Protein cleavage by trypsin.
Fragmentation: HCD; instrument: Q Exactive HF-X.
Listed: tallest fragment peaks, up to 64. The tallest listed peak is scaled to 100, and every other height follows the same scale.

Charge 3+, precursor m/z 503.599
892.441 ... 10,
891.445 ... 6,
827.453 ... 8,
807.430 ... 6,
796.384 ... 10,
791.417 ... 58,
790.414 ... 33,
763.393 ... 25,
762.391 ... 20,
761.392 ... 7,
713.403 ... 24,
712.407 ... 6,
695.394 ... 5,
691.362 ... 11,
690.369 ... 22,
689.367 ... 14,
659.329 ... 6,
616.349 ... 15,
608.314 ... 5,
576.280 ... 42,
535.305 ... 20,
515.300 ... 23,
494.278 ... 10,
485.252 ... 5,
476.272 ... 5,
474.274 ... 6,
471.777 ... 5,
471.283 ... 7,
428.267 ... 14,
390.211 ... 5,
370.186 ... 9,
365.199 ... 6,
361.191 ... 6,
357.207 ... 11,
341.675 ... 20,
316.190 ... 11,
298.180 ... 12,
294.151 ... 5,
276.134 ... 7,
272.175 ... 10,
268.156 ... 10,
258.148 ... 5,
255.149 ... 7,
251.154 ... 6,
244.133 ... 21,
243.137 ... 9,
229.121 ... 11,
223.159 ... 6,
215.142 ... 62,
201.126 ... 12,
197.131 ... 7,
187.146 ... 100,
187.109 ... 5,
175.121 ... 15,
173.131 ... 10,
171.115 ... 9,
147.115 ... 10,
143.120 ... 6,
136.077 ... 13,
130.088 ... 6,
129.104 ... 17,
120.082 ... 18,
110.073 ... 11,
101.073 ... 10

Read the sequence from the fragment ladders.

The 3+ precursor at m/z 503.599 corresponds to a neutral mass of 1507.775 Da.

Start at 19.018 (water plus a proton) and follow the y series from the C-terminus:
y1 175.121: +156.103 = R
y2 272.175: +97.054 = P
y(n) 428.267: +156.092 = a mass that would fit R, or G + V
y(n) 515.300: +87.033 = S
y(n) 616.349: +101.049 = T
y(n) 713.403: +97.054 = P
y(n) 827.453: +114.050 = tentatively N, or G + G
Mass difference, last y ion to MH+: 681.33 = a gap of unknown composition

b series, read from the N-terminus, starting from a proton (1.007):
b2 251.154: +250.147 = a mass that would fit H + L/I
b3 365.199: +114.045 = N
b5 535.305: +170.106 = a mass that would fit A + V, or G + L/I
b(n) 796.384: +261.079 = a mass that would fit M(+15.99) + N

Across the two ladders, b 535.305 to the complement of y 827.453: 147.03 = M(+15.99)

Reading, N- to C-terminus: [250.147]N[170.106]M(ox)[114.050]PTS[156.092]PR (unresolved stretches are given as masses).

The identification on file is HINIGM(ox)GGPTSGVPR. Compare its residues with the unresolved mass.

HI accounts for the 250.147 gap (calc. 250.143).
IG accounts for the 170.106 gap (calc. 170.106).
GG accounts for the 114.050 gap (calc. 114.043).
GV accounts for the 156.092 gap (calc. 156.090).
The whole peptide comes to 1507.757 Da, against 1507.775 measured.

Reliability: confident
Peak identities: {"713.403": "y7", "515.300": "y5", "244.133": "int(SGV)", "341.675": "b6²⁺", "535.305": "b5", "616.349": "y6", "175.121": "y1", "428.267": "y4", "110.073": "H immonium", "357.207": "y7²⁺", "796.384": "b8", "268.156": "b5²⁺", "272.175": "y2", "370.186": "b7²⁺", "827.453": "y9", "255.149": "y2-NH3", "223.159": "a2", "365.199": "b3", "251.154": "b2", "659.329": "b14-NH3²⁺", "695.394": "y7-H2O"}